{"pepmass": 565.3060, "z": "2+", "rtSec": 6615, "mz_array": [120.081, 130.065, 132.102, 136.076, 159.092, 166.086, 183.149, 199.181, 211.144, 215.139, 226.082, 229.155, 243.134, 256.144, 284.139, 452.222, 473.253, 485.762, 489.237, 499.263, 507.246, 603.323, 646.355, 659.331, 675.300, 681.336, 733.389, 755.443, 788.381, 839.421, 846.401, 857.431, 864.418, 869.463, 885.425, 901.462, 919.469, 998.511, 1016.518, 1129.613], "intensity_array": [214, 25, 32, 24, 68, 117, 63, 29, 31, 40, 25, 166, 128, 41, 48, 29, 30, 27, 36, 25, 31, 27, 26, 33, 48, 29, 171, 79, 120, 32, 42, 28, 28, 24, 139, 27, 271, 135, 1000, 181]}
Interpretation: LPWSKAWEL (confidence 99%)
PTMs: none; Chemical formula: C56H80N12O13; Theoretical neutral mass: 1128.5968 Da; Matched intensity: 58%; Cleavages seen: 6 of 8; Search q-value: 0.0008; Measured neutral mass: 1128.597 Da; Residues whose order the peaks leave open: K5-W7
Peaks accounted for:
| m/z | ion |
|---|---|
| 1016.52 | y8 |
| 919.47 | y7 |
| 733.39 | y6 |
| 998.51 | b8 |
| 243.13 | y2-18 |
| 159.09 | imm(W) |
| 183.15 | a2 |
| 284.14 | int PW |
| 256.14 | int PW-28 |
| 132.10 | y1 |
| 211.14 | b2 |
| 473.25 | int WSKA |
| 901.46 | y7-18 |
| 646.36 | y5 |
| 499.26 | int PWSK |
| 869.46 | b7 |

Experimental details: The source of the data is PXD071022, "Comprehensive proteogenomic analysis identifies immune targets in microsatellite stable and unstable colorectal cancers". Organism: Homo sapiens. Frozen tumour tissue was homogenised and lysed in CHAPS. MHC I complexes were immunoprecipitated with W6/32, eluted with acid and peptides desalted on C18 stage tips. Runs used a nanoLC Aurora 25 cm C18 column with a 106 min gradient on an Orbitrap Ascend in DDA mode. Recorded for this sample: material: primary tumor tissue (rectum); clinical group: rectum adenocarcinoma; extract: HLA class I peptides (W6/32 immunoprecipitation). The samples were not digested with a protease. Instrument = Orbitrap Ascend.